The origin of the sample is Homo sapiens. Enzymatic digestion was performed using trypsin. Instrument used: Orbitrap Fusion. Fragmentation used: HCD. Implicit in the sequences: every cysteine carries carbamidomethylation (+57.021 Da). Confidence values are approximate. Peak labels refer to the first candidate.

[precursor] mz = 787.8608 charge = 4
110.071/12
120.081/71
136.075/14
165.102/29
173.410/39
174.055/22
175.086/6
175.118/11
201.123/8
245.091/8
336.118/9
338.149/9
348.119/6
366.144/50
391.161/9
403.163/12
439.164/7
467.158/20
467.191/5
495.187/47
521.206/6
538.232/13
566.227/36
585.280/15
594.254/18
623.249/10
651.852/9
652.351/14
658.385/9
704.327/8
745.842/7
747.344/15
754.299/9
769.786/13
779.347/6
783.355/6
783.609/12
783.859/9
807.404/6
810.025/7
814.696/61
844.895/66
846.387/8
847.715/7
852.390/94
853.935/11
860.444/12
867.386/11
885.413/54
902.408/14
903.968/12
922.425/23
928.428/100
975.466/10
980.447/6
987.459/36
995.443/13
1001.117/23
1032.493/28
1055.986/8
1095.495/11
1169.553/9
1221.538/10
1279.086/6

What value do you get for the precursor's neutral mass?
Subtract 1.00728 from the m/z and multiply the result by 4: 3147.414 Da.

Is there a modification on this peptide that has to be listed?
Yes, the following: dioxidation on W2.

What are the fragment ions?
mz,ion
175.118,y1
658.385,y5
860.444,y7
975.466,y8
1032.493,y9
1169.553,y10
585.280,y10++
745.842,y13++
844.895,y15++
902.408,y16++
987.459,y18++
1055.986,y19++
704.327,y19+++
747.344,y20+++
1221.538,y22++
814.696,y22+++
852.390,y23+++
885.413,y24+++
928.428,y25+++
1001.117,y26+++
366.144,b2
495.187,b3
594.254,b4
779.347,b13++
338.149,a2
467.191,a3
783.355,prec-H2O++++
201.123,internal IS
348.119,internal W(diox)E
110.071,immonium H
120.081,immonium F
136.075,immonium Y
783.609,prec-H2O++++ M+1
783.859,prec-H2O++++ M+2

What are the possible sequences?
  FW(diox)EVISDEHGIDPTGTYHGDSDLQLER, probable, 90%

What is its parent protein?
Tubulin beta-4A chain (TUBB4A, P04350), residues 20 to 46; the same sequence is also encoded elsewhere (other genes: 1).

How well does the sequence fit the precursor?
By calculation the m/z is 787.8587, which means an error of +2.6 ppm.